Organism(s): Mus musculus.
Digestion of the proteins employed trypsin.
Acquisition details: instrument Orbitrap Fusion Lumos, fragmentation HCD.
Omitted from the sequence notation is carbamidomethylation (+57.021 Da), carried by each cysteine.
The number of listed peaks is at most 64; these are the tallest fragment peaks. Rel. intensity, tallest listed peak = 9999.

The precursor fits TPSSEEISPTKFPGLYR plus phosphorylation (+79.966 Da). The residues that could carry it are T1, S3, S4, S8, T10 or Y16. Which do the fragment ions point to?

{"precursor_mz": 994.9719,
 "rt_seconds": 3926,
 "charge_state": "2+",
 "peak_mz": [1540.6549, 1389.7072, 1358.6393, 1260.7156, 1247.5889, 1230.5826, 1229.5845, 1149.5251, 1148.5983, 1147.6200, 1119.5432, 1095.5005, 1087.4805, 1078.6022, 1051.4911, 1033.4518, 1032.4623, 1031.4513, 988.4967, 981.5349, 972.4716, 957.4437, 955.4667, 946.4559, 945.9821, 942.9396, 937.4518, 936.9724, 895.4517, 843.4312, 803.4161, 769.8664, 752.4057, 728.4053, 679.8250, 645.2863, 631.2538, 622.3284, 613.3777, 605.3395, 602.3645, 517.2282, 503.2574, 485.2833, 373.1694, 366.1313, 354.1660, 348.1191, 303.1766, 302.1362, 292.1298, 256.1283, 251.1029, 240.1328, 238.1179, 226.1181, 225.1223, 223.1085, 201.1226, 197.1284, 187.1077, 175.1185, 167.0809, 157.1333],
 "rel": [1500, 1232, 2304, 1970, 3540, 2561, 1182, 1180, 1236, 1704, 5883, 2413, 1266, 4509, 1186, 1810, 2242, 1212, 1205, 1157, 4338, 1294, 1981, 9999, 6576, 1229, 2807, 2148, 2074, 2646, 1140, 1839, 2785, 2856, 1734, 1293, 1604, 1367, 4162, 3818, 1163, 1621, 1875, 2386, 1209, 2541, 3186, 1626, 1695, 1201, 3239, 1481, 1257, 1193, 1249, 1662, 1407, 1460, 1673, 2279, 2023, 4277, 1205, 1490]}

S8 fits y8 at 981.5349 and y9 at 1078.6022; the alternative, T10, fails to. b4 at 373.1694 and b6 at 631.2538 will fit S8 but will not fit S4. Supporting ion data: b4 at 373.1694 and b6 at 631.2538. Fit: S8, not S3. Site assignment: S8 (TPSSEEIS[Phospho]PTKFPGLYR).

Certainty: 99%
Fragment assignments: 175.1185 (y1); 605.3395 (y5); 752.4057 (y6); 981.5349 (y8); 1078.6022 (y9); 373.1694 (b4); 631.2538 (b6); 1147.6200 (y10-H3PO4); 1260.7156 (y11-H3PO4); 803.4161 (y14-H3PO4²⁺); 895.4517 (y16-H3PO4²⁺); 945.9821 (precursor-H3PO4²⁺)